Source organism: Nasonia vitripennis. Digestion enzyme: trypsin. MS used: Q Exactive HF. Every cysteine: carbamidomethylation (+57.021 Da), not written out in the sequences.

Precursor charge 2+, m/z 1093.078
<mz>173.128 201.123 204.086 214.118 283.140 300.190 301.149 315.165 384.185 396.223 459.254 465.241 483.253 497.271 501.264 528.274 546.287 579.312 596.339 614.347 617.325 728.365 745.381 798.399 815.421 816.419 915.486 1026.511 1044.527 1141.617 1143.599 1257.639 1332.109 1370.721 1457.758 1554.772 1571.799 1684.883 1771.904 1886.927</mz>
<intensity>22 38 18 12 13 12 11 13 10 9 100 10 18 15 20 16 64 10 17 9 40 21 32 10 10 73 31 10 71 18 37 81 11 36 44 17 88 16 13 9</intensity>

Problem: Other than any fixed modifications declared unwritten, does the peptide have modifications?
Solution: None.

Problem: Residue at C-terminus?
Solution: It is lysine (K).

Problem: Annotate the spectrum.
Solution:
m/z 459.25: y(4)
m/z 1571.80: y(15)
m/z 1257.64: y(12)
m/z 816.42: y(8)
m/z 1044.53: y(10)
m/z 546.29: y(5)
m/z 1457.76: y(14)
m/z 617.33: y(6)
m/z 201.12: b(2)
m/z 1143.60: y(11)
m/z 1370.72: y(13)
m/z 745.38: y(7)
m/z 915.49: y(9)
m/z 173.13: a(2)
m/z 501.26: b(5)
m/z 483.25: b(5)-H2O
m/z 1141.62: b(11)
m/z 1554.77: y(15)-NH3
m/z 596.34: b(6)-H2O
m/z 1684.88: y(16)
m/z 528.27: y(5)-H2O
m/z 315.17: internal-NSI
m/z 283.14: internal-VNS-H2O
m/z 1771.90: y(17)
m/z 300.19: b(3)
m/z 214.12: internal-VN
m/z 301.15: internal-VNS
m/z 798.40: b(8)-NH3
m/z 1026.51: y(10)-H2O
m/z 384.19: internal-QASP
m/z 815.42: b(8)
m/z 614.35: b(6)
m/z 396.22: b(4)-H2O

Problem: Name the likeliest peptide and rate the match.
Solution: TVVNSINSLNVEVAQASPSQK
P(correct): 99%